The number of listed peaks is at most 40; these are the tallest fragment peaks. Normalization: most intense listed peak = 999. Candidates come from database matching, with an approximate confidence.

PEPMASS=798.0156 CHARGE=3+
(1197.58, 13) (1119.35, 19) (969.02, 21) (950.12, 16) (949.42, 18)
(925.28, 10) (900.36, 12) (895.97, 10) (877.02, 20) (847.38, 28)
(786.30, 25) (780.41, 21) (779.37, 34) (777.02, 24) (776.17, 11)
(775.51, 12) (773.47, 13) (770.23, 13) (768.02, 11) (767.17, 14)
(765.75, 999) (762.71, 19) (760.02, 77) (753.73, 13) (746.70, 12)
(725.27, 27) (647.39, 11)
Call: none found

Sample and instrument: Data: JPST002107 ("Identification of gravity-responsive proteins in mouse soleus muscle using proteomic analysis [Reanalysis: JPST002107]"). Sample from Mus musculus. Recorded for this sample: strain: C57BL/6J; material: soleus muscle; treatment: hypergravity. The enzyme used for digestion was trypsin. Source instrument: LTQ Orbitrap Elite. Fragment m/z values are accurate only to about 0.5.